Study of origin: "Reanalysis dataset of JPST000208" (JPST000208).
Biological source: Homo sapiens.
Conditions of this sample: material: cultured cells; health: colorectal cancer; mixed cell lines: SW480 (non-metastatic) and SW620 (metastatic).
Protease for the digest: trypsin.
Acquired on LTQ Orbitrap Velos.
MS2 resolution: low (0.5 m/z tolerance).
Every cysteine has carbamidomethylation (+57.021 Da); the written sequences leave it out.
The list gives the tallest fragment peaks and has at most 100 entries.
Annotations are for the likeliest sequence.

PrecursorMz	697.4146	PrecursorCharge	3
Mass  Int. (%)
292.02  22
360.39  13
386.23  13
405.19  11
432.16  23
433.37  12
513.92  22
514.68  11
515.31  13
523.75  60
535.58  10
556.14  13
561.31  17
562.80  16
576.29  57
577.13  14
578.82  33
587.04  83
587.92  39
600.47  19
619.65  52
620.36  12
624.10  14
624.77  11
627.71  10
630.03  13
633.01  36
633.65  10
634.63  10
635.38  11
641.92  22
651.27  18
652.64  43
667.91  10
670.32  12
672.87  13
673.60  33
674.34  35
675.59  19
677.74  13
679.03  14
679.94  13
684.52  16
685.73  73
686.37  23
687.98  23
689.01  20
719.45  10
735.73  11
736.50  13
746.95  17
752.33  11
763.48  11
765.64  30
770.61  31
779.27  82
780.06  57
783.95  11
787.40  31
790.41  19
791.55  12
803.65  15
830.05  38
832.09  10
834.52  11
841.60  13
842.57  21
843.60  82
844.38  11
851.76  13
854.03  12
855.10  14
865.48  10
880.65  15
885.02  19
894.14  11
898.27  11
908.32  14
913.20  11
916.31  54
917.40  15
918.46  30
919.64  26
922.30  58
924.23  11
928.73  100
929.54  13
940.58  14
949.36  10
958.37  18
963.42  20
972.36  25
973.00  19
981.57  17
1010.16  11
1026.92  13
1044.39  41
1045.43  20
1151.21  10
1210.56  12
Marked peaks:
y4 432.16
y5 +E 561.31
y6 +L 674.34
y7 +L 787.40
y8 +E 916.31
y9 +Q 1044.39
y10++ +K 587.04
y14++ 779.27
y15++ +K 843.60
y17++ +GL 928.73
y17+++ 619.65
y18++ +Y 1010.16
b3 +AYG 292.02
b4 +L 405.19
b6 +KS 620.36
b8 +GL 790.41
b9 +K 918.46
b10++ +K 523.75
b12++ +QE 652.64
b14++ +LL 765.64
b15++ +E 830.05
b16++ +A 865.48
b17++ +L 922.30
b8 isotope 791.55
y8 isotope 917.40
y9 isotope 1045.43
Top candidate: AYGLKSGLKKQELLEALTK [0.99]
Calculated monoisotopic mass: 2089.2147 Da
Precursor mass error: +3.5 ppm
Source protein: X-ray repair cross-complementing protein 6 (XRCC6, P12956)